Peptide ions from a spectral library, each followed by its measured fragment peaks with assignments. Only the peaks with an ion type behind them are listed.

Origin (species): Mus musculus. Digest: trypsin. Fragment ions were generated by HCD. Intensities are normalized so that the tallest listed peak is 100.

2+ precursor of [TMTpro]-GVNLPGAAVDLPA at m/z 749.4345
187.108 74 (y2)
226.119 12 (int. PGA)
297.156 12 (int. PGAA)
511.251 20 (int. PGAAVD)
575.347 23 (b3)
660.438 14 (a4)
688.432 100 (b4)
792.428 11 (y9-18)
842.511 11 (b6)
913.543 14 (b7)
984.579 18 (b8)
1198.674 30 (b10)
1311.763 12 (b11)
Reliability: 0.99

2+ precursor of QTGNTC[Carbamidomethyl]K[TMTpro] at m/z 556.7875
172.072 10 (int. GN)
202.119 11 (a2)
212.103 17 (b2-18)
213.087 9 (b2-17)
230.113 17 (b2)
255.110 4 (int. TGN-18)
269.125 5 (b3-18)
273.119 5 (int. TGN)
305.215 7 (cleaved tag)
383.168 6 (b4-18)
384.151 8 (b4-17)
404.720 4 (y4-18^2+)
405.212 7 (y4-17^2+)
433.723 5 (y5-17^2+)
451.320 92 (y1)
484.215 5 (b5-18)
485.200 22 (b5-17)
547.783 52 (precursor-18^2+)
548.277 6 (precursor-17^2+)
611.351 100 (y2)
694.388 6 (y3-18)
712.399 48 (y3)
826.439 11 (y4)
866.435 5 (y5-17)
883.463 47 (y5)
Reliability: 0.99

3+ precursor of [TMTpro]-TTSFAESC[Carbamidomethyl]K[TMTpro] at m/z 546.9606
120.081 71 (imm. F)
201.087 14 (int. AE)
305.214 13 (cleaved tag)
306.179 15 (y2^2+)
451.320 100 (y1)
576.331 30 (b3-18)
594.342 48 (b3)
611.351 44 (y2)
698.383 48 (y3)
713.416 10 (a4)
723.401 13 (b4-18)
741.410 71 (b4)
809.415 9 (y4-18)
812.448 45 (b5)
827.431 12 (y4)
941.491 19 (b6)
Reliability: 0.99